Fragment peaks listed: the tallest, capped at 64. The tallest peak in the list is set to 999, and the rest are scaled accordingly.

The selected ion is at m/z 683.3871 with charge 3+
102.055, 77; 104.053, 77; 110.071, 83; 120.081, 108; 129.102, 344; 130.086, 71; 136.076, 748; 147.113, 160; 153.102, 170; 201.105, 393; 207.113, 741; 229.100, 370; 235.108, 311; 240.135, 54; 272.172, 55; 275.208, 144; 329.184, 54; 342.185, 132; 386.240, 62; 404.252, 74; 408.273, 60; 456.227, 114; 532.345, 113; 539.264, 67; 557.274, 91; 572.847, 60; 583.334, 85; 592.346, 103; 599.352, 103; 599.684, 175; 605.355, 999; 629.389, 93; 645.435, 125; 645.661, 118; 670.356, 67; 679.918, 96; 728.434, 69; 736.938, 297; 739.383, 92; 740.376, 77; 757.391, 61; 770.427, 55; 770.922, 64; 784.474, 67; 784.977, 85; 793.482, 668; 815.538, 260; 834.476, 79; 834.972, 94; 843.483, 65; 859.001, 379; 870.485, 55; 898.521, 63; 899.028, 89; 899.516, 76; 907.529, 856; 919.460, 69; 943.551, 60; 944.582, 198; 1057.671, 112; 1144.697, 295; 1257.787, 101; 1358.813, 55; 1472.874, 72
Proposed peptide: YAPMLNTLSLEGLLKEKK
Confidence in the match: near certain, 99%
Calculated mass: 2047.1387 Da
Explained intensity: 82%
Bond coverage: 15 of 17
Protein match: Tetratricopeptide TPR_2 repeat protein (Amuc_0544, B2UP12)
Residues: 412-429
Peaks accounted for:
immonium E 102.055
immonium M 104.053
y1-H2O 129.102
y1-NH3 130.086
immonium Y 136.076
y1 147.113
internal PM-CO 201.105
a2 207.113
internal PM 229.100
b2 235.108
y2 275.208
internal LNT 329.184
internal PML 342.185
y3-H2O 386.240
y3 404.252
y7++ 408.273
internal PMLN 456.227
y4 532.345
internal PMLNT 557.274
y10++ 572.847
y16+++ 605.355
y11++ 629.389
y5 645.435
y12++ 679.918
y13-NH3++ 728.434
y13++ 736.938
y14-H2O++ 784.474
y14-NH3++ 784.977
y14++ 793.482
y7 815.538
y15++ 859.001
y16-H2O++ 898.521
y16-H2O++ M+1 899.028
y16++ 907.529
y8 944.582
y9 1057.671
y10 1144.697
y11 1257.787
y12 1358.813
y13 1472.874

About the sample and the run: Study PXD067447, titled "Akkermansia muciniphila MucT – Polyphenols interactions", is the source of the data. The sample derives from Akkermansia muciniphila ATCC BAA-835. Recorded for this sample: strain: MucT (ATCC BAA-835); material: cells; medium: basal medium; treatment: vehicle control; time: 12 h. Cleavage enzyme: trypsin. Instrument used: Orbitrap Exploris 480. Fragmentation used: HCD.